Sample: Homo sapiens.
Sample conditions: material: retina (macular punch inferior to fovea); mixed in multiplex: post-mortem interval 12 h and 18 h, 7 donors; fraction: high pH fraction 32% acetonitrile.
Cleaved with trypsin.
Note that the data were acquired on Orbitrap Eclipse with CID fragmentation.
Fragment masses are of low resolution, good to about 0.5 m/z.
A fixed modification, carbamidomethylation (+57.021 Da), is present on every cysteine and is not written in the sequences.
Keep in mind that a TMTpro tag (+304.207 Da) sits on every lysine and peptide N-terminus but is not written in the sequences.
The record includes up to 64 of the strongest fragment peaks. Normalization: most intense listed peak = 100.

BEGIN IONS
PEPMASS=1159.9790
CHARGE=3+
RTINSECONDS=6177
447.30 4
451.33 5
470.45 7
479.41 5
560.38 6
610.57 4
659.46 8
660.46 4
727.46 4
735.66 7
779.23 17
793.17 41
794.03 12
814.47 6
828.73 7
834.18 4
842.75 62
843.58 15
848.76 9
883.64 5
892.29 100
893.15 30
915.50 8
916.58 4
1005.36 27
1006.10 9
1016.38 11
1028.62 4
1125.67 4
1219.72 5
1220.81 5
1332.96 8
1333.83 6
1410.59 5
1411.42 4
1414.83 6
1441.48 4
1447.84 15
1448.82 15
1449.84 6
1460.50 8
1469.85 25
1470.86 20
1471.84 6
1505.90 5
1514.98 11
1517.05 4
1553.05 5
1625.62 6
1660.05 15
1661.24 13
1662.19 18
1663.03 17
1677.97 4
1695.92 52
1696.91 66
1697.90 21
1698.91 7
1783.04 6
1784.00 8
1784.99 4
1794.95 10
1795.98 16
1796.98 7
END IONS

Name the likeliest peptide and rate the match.
#1 AALVGGTTMIIDHVVPEPGSSLLTSFEK - firm, 99%

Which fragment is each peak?
451.33  y1 +K
727.46  y3 +FE
814.47  y4 +S
915.50  y5 +T
1028.62  y6 +L
1469.85  y11
735.66  y11^2
1695.92  y13 +PE
848.76  y13^2
1794.95  y14 +V
1016.38  y16^2 +HV
1410.59  y24^2
447.30  b2 +AA
560.38  b3 +L
659.46  b4 +V
1219.72  b10
1447.84  b12 +ID
793.17  b13^2 +H
842.75  b14^2 +V
1783.04  b15 +V
892.29  b15^2
1005.36  b17^2 +PE
1125.67  b20^2 +PGS
1677.97  y13-H2O
660.46  b4 iso1
916.58  y5 iso1
1448.82  b12 iso1
1470.86  y11 iso1
1696.91  y13 iso1
1784.00  b15 iso1

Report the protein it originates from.
Dihydropyrimidinase-related protein 1 (CRMP1, Q14194), residues 95 to 122.

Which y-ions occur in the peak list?
y1, y3, y4, y5, y6, y11, y13, y14, y16 and y24.

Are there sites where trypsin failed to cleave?
Zero.